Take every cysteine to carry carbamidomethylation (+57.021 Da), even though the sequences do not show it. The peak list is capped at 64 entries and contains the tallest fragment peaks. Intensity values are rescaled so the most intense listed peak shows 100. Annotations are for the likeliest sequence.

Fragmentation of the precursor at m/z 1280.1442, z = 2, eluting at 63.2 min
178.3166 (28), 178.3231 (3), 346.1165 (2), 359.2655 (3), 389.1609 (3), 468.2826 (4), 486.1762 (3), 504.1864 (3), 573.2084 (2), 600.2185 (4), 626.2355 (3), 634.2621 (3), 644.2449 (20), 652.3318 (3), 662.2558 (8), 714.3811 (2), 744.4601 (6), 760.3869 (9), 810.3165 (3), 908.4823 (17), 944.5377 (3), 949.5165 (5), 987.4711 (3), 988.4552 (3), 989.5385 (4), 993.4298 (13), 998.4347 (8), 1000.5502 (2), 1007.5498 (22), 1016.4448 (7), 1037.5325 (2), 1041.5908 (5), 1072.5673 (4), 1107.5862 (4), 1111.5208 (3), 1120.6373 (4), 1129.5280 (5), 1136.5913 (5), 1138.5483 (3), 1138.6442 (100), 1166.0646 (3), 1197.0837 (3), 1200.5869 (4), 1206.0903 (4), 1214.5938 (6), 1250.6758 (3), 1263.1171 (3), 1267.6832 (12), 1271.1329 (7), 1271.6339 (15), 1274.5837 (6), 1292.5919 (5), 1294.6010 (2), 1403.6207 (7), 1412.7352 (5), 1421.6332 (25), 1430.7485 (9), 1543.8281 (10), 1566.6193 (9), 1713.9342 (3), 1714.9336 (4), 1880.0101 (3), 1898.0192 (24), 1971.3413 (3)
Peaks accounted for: y3 at 359.2655 | y6 at 744.4601 | y8 at 944.5377 | y9 at 1041.5908 | y10 at 1138.6442 | y11 at 1267.6832 | y12 at 1430.7485 | y13 at 1543.8281 | y15 at 1713.9342 | y17 at 1898.0192 | y17^2 at 949.5165 | y21^2 at 1107.5862 | b4 at 346.1165 | b6 at 504.1864 | b8 at 662.2558 | b12 at 1016.4448 | b13 at 1129.5280 | b14 at 1292.5919 | b15 at 1421.6332 | b24^2 at 1214.5938 | y10-H2O at 1120.6373 | y12-H2O at 1412.7352 | y17-H2O at 1880.0101 | b6-H2O at 486.1762 | b8-H2O at 644.2449 | b12-H2O at 998.4347 | b13-H2O at 1111.5208 | b14-H2O at 1274.5837 | b15-H2O at 1403.6207 | a8 at 634.2621 | a12 at 988.4552 | precursor-H2O^2 at 1271.1329 | precursor-NH3^2 at 1271.6339 | internal PSGIL at 468.2826 | internal PPAEKE at 652.3318 | y15 13C at 1714.9336
Sequence: GCGAASGTPSGILYEPPAEKEQKVL [0.99]
Precursor mass error: +2.0 ppm
Intensity explained: 68%
Organism: Homo sapiens
Precursor neutral mass: 2558.274 Da
Order not shown by the fragments: G1-A4, A5-S6, G7-T8, P9-S10, G11-I12, A18-E19, K20-Q22, K23-V24

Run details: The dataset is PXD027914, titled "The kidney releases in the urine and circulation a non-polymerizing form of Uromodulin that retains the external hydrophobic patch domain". The biological material was derived from Homo sapiens. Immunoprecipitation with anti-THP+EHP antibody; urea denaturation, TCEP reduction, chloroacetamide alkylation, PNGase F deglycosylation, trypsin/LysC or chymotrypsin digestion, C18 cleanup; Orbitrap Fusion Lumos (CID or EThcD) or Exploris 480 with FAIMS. Conditions of this sample: method: Orbitrap Fusion Lumos, chymotrypsin digest, EThcD. Proteins were cut into peptides with chymotrypsin. MS/MS fragmentation: HCD.